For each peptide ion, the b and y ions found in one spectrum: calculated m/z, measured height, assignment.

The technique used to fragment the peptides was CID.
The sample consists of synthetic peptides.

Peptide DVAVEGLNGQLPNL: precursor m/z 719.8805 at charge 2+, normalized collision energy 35
246.14 32 [y2]
286.14 129 [b3]
343.20 548 [y3]
385.21 129 [b4]
456.28 322 [y4]
514.25 193 [b5]
571.27 258 [b6]
584.34 580 [y5]
641.36 999 [y6]
684.36 483 [b7]
755.40 290 [y7]
798.40 97 [b8]
855.42 64 [b9]
868.49 676 [y8]
925.51 226 [y9]
983.48 354 [b10]
1054.55 226 [y10]
1096.56 902 [b11]
1153.62 64 [y11]
1193.62 64 [b12]

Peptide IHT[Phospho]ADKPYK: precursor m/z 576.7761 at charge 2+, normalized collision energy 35
251.15 999 [b2]
252.10 90 [b4²⁺]
309.62 40 [b5²⁺]
310.18 50 [y2]
373.67 20 [b6²⁺]
407.23 509 [y3]
432.16 100 [b3]
451.70 20 [y7²⁺]
503.20 90 [b4]
520.23 899 [y8²⁺]
535.32 779 [y4]
618.23 709 [b5]
650.35 140 [y5]
721.39 360 [y6]
746.32 310 [b6]
843.38 20 [b7]
902.40 579 [y7]
1006.44 100 [b8]

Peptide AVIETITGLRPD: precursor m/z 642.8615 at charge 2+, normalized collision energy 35
231.10 350 [y2]
284.20 10 [b3]
387.20 300 [y3]
413.24 20 [b4]
500.28 50 [y4]
514.29 50 [b5]
527.82 270 [b10²⁺]
557.30 220 [y5]
576.34 30 [b11²⁺]
627.37 70 [b6]
658.35 190 [y6]
728.42 90 [b7]
771.44 50 [y7]
785.44 30 [b8]
872.48 50 [y8]
898.52 230 [b9]
1001.53 30 [y9]
1054.63 999 [b10]
1114.61 10 [y10]

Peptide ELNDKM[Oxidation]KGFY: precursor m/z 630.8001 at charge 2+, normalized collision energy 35
182.08 95 [y1]
243.13 190 [b2]
329.15 333 [y2]
357.18 48 [b3]
386.17 143 [y3]
395.20 190 [y6²⁺]
452.72 95 [y7²⁺]
466.73 48 [b8²⁺]
472.20 238 [b4]
509.74 999 [y8²⁺]
514.27 476 [y4]
540.26 856 [b9²⁺]
566.28 904 [y9²⁺]
600.30 95 [b5]
661.30 285 [y5]
747.33 95 [b6]
789.40 666 [y6]
875.43 285 [b7]
904.42 238 [y7]
932.45 143 [b8]
1018.47 333 [y8]
1079.52 48 [b9]

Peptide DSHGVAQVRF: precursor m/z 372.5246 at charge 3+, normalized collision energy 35
166.09 60 [y1]
203.07 10 [b2]
211.13 60 [y3²⁺]
248.61 60 [b5²⁺]
275.16 360 [y4²⁺]
284.13 360 [b6²⁺]
310.68 290 [y5²⁺]
322.19 230 [y2]
340.13 480 [b3]
348.16 320 [b7²⁺]
388.72 40 [y7²⁺]
397.15 10 [b4]
397.69 90 [b8²⁺]
421.26 999 [y3]
457.25 20 [y8²⁺]
475.74 170 [b9²⁺]
496.22 320 [b5]
549.31 360 [y4]
567.25 220 [b6]
620.35 40 [y5]
695.31 60 [b7]

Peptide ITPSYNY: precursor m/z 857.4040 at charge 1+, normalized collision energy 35
459.19 20 [y3]
562.29 50 [b5]
643.27 999 [y5]
676.33 80 [b6]
744.32 10 [y6]

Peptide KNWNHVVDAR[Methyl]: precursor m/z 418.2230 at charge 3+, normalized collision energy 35
189.13 80 [y1]
215.12 20 [b3²⁺]
237.64 10 [y4²⁺]
243.15 30 [b2]
260.17 509 [y2]
287.17 50 [y5²⁺]
340.67 220 [b5²⁺]
355.70 50 [y6²⁺]
375.20 140 [y3]
390.20 400 [b6²⁺]
412.72 999 [y7²⁺]
439.74 50 [b7²⁺]
474.27 460 [y4]
497.25 370 [b8²⁺]
505.76 90 [y8²⁺]
532.77 20 [b9²⁺]
543.27 30 [b4]
562.78 300 [y9²⁺]
573.34 90 [y5]
680.33 130 [b5]
710.39 10 [y6]

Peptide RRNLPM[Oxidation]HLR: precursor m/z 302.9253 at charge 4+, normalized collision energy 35
175.12 10 [y1]
213.13 20 [y3²⁺]
270.67 50 [b4²⁺]
286.65 999 [y4²⁺]
288.20 40 [y2]
392.72 20 [b6²⁺]
425.26 20 [y3]
461.25 10 [b7²⁺]

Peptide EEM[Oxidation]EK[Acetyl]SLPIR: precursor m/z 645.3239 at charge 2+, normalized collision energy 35
259.09 10 [b2]
288.20 10 [y2]
385.26 999 [y3]
498.34 210 [y4]
516.28 100 [y8²⁺]
535.17 30 [b4]
558.27 10 [b9²⁺]
580.80 40 [y9²⁺]
585.37 380 [y5]
705.28 40 [b5]
755.48 80 [y6]
792.31 30 [b6]
884.52 60 [y7]
905.39 100 [b7]
1031.56 20 [y8]
1115.53 20 [b9]

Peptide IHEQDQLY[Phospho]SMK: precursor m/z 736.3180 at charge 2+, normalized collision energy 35
251.15 310 [b2]
278.15 20 [y2]
365.19 110 [y3]
380.19 200 [b3]
508.25 60 [b4]
554.23 30 [b8²⁺]
597.74 30 [b9²⁺]
608.21 200 [y4]
623.28 220 [b5]
663.27 20 [b10²⁺]
679.78 999 [y10²⁺]
721.30 110 [y5]
751.34 60 [b6]
849.36 30 [y6]
864.42 140 [b7]
964.38 250 [y7]
1092.44 30 [y8]
1107.45 150 [b8]
1194.48 60 [b9]
1221.49 450 [y9]
1325.52 80 [b10]

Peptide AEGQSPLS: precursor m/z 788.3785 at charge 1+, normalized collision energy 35
258.11 30 [b3]
316.19 420 [y3]
386.17 70 [b4]
403.22 450 [y4]
473.20 799 [b5]
531.28 40 [y5]
570.25 230 [b6]
588.30 280 [y6]
683.34 999 [b7]
717.34 40 [y7]

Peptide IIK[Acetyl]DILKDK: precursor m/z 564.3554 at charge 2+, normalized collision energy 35
227.18 100 [b2]
262.14 110 [y2]
390.23 120 [y3]
397.28 160 [b3]
451.27 490 [y7²⁺]
491.30 20 [b8²⁺]
503.32 330 [y4]
507.81 709 [y8²⁺]
512.31 739 [b4]
616.40 200 [y5]
625.39 100 [b5]
731.43 480 [y6]
738.48 100 [b6]
866.57 40 [b7]
901.54 999 [y7]
981.60 190 [b8]
1014.62 70 [y8]